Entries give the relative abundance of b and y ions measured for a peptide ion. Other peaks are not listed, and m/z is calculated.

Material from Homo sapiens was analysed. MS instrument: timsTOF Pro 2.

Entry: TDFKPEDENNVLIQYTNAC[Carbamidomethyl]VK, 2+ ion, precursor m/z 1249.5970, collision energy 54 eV
406.2119: 56 [y3], 477.2490: 56 [y4], 589.2980: 25 [b5], 692.3396: 39 [y6], 833.3676: 45 [b7], 855.4029: 40 [y7], 983.4615: 100 [y8], 1096.5455: 46 [y9]

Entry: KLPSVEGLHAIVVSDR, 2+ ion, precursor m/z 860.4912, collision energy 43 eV
575.3148: 84 [y5], 654.3821: 72 [b6], 759.4359: 44 [y7], 824.4876: 37 [b8], 896.4948: 100 [y8], 961.5466: 43 [b9], 1009.5789: 38 [y9], 1066.6003: 24 [y10],
1195.6429: 74 [y11]

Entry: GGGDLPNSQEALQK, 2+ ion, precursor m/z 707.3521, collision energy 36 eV
275.1714: 34 [y2], 287.0986: 52 [b4], 388.2554: 59 [y3], 400.1827: 67 [b5], 459.2926: 44 [y4], 497.2354: 17 [b6], 588.3351: 32 [y5], 698.3104: 39 [b8],
716.3937: 13 [y6], 803.4258: 23 [y7], 826.3690: 11 [b9], 917.4687: 57 [y8], 955.4116: 13 [b10], 1014.5214: 100 [y9], 1026.4487: 16 [b11], 1127.6055: 13 [y10],
1242.6324: 13 [y11], 1267.5913: 14 [b13]

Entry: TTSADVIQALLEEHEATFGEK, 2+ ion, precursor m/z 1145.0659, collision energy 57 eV
333.1768: 71 [y3], 476.1987: 86 [b5], 575.2672: 59 [b6], 652.3301: 66 [y6], 688.3512: 72 [b7], 816.4098: 59 [b8], 887.4469: 46 [b9], 918.4316: 82 [y8],
1000.5309: 76 [b10], 1047.4741: 40 [y9], 1289.6008: 100 [y11], 1601.7806: 53 [y14]

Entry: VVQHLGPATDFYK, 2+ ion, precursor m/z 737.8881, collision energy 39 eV
199.1441: 91 [b2], 310.1761: 98 [y2], 327.2027: 42 [b3], 457.2445: 61 [y3], 464.2616: 56 [b4], 572.2715: 41 [y4], 577.3456: 54 [b5], 634.3671: 29 [b6],
673.3192: 67 [y5], 841.4091: 57 [y7], 898.4305: 51 [y8], 903.5047: 33 [b9], 1011.5146: 100 [y9], 1018.5316: 46 [b10], 1148.5735: 39 [y10], 1165.6000: 14 [b11],
1328.6633: 34 [b12]

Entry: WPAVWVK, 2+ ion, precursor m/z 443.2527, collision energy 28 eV
355.1765: 85 [b3], 432.2605: 53 [y3], 454.2449: 57 [b4], 531.3289: 76 [y4], 602.3661: 52 [y5], 699.4188: 100 [y6]

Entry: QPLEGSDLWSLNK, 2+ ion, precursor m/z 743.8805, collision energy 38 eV
261.1557: 63 [y2], 374.2398: 73 [y3], 461.2718: 100 [y4], 647.3511: 44 [y5], 760.4352: 62 [y6], 875.4622: 50 [y7], 962.4942: 38 [y8], 1019.5156: 76 [y9],
1148.5582: 37 [y10], 1358.6951: 22 [y12]

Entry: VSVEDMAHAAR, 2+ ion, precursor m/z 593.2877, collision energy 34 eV
317.1932: 94 [y3], 454.2521: 14 [y4], 525.2892: 63 [y5], 530.2457: 25 [b5], 656.3297: 30 [y6], 771.3566: 100 [y7], 900.3992: 56 [y8], 999.4677: 56 [y9],
1086.4996: 15 [y10]

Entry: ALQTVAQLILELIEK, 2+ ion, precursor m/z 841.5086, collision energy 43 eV
313.1870: 100 [b3], 414.2347: 92 [b4], 502.3235: 50 [y4], 744.4502: 91 [y6], 857.5342: 50 [y7], 1098.6769: 75 [y9], 1169.7140: 95 [y10], 1369.8301: 41 [y12]

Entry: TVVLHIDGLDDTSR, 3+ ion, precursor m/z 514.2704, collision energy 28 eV
478.2256: 100 [y4], 550.3348: 40 [b5], 564.7676: 57 [y10^2], 593.2526: 50 [y5], 621.3097: 71 [y11^2], 670.8439: 57 [y12^2], 720.3781: 34 [y13^2], 763.3581: 30 [y7],
778.4457: 46 [b7], 835.4672: 47 [b8], 878.3850: 53 [y8], 991.4691: 34 [y9]

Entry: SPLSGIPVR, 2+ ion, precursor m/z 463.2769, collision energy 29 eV
371.2401: 56 [y3], 541.3456: 100 [y5], 628.3777: 46 [y6], 741.4617: 73 [y7], 751.4349: 54 [b8], 838.5145: 12 [y8]

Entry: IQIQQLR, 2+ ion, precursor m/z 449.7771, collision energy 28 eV
242.1499: 64 [b2], 416.2616: 57 [y3], 483.2926: 49 [b4], 544.3202: 35 [y4], 657.4042: 100 [y5], 724.4352: 58 [b6], 785.4628: 48 [y6]